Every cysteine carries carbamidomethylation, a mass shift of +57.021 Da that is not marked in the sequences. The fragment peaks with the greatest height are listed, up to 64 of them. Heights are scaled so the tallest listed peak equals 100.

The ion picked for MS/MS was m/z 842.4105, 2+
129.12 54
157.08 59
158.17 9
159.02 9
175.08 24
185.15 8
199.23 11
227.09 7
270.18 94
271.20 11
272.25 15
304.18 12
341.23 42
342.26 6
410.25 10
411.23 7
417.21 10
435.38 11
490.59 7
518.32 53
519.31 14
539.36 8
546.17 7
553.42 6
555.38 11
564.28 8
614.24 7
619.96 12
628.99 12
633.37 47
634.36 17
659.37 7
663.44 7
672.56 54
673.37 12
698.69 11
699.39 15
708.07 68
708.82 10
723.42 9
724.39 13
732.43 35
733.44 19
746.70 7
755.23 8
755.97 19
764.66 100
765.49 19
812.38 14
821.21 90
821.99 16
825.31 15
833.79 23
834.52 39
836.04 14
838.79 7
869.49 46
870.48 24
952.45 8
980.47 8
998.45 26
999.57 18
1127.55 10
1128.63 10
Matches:
#1 [Carbamyl]-ILASEEEHVDTLER (confidence 90%)
Modified residues: carbamylation on the N-terminus | Calculated monoisotopic mass: 1682.8111 Da | Explained intensity: 66% | Cleavages seen: 13 of 13 | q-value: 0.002 | Measured neutral mass: 1682.806 Da | Residues whose order the peaks leave open: none
Fragment matches:
* 175.08 = y1 +R
* 304.18 = y2 +E
* 417.21 = y3 +L
* 518.32 = y4 +T
* 633.37 = y5 +D
* 732.43 = y6 +V
* 869.49 = y7 +H
* 435.38 = y7++
* 998.45 = y8 +E
* 1127.55 = y9 +E
* 564.28 = y9++
* 628.99 = y10++ +E
* 672.56 = y11++ +S
* 708.07 = y12++ +A
* 764.66 = y13++ +L
* 157.08 = b1 +[Carbamyl]-I
* 270.18 = b2 +L
* 341.23 = b3 +A
* 952.45 = b8
* 980.47 = y8-H2O
* 619.96 = y10-H2O++
* 663.44 = y11-H2O++
* 410.25 = b4-H2O
* 539.36 = b5-H2O
* 129.12 = a1
* 519.31 = y4 13C
* 634.36 = y5 13C
* 733.44 = y6 13C
* 870.48 = y7 13C
* 999.57 = y8 13C

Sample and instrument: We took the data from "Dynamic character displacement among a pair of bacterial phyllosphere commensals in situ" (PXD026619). The study's record names Rhizobium sp. Leaf68 and Sphingomonas sp. Leaf257. The sample was digested using trypsin. Setup: Orbitrap Fusion, HCD. The fragment scans are low resolution (about ±0.5 m/z).